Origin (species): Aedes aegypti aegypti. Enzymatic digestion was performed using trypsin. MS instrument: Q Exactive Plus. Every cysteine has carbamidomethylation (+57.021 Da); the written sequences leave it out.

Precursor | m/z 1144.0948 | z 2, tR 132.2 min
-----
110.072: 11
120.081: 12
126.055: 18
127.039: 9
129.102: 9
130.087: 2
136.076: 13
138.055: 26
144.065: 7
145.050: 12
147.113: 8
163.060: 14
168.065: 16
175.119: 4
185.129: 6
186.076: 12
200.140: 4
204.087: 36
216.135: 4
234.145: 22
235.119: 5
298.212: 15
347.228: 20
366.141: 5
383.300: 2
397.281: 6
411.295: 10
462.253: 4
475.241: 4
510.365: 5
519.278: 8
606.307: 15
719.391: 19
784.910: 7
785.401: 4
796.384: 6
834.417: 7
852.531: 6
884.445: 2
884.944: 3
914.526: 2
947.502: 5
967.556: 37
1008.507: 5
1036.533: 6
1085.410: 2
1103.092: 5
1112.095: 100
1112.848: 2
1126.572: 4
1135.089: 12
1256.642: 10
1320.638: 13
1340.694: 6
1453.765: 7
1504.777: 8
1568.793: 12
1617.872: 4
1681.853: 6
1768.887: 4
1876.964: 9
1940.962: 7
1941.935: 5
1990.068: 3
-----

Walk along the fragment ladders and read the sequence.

The neutral mass calculated from the precursor m/z 1144.0948 and charge 2+ is 2286.175 Da.

y fragments, read from the C-terminus, starting with one water and one proton (19.018):
y1 147.113: +128.095 = K
y2 234.145: +87.032 = S
y3 347.228: +113.083 = L/I
y4 462.253: +115.025 = D
y5 519.278: +57.025 = G
y6 606.307: +87.029 = S
y7 719.391: +113.084 = L/I
y8 834.417: +115.026 = D
y9 947.502: +113.085 = L/I
y 1320.638: +373.136 = a gap of unknown composition
Whole peptide (MH+) minus the last y ion: 966.54 = a gap of unknown composition

The b ladder begins at 1.007 (a proton) and is read from the N-terminus:
b2 185.129: +184.122 = a gap that could be A + L/I
b3 298.212: +113.083 = L/I
b4 411.295: +113.083 = L/I
b5 510.365: +99.070 = V
b 852.531: +342.166 = a gap that could be R + W
b 967.556: +115.025 = D
b 1340.694: +373.138 = a gap of unknown composition
b 1453.765: +113.071 = L/I
b 1568.793: +115.028 = D
b 1940.962: +372.169 = possibly W + W
Subtracting water and the last b ion from MH+: 328.21 = a gap of unknown composition

Reading, N- to C-terminus: [184.122]LLV[342.166]D[373.138]LDLSGDLSK (unresolved stretches are given as masses). Each L may be isoleucine.

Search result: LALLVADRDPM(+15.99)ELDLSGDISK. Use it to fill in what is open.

184.122 = LA (calculated 184.121)
342.166 = ADR (calculated 342.165)
373.138 = PM(+15.99)E (calculated 373.131)
Total: 2286.178 Da calculated, 2286.175 Da from the precursor.

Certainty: confident, 99%
Marked peaks:
m/z 1112.095: prec-CH4SO^2
m/z 967.556: b9
m/z 234.145: y2
m/z 347.228: y3
m/z 719.391: y7
m/z 606.307: y6
m/z 298.212: b3
m/z 1320.638: y12
m/z 1568.793: b14
m/z 1135.089: prec-H2O^2
m/z 1256.642: y12-CH4SO
m/z 411.295: b4
m/z 129.102: y1-H2O
m/z 1876.964: b18-CH4SO
m/z 519.278: y5
m/z 147.113: y1
m/z 1453.765: b13
m/z 1940.962: b18
m/z 834.417: y8
m/z 784.910: b14^2
m/z 1340.694: b12
m/z 185.129: b2
m/z 796.384: y14^2
m/z 852.531: b8
m/z 397.281: internal-ALLV
m/z 510.365: b5
m/z 947.502: y9
m/z 216.135: y2-H2O
m/z 1768.887: b16
m/z 462.253: y4
m/z 1617.872: b15-CH4SO
m/z 130.087: y1-NH3
m/z 383.300: a4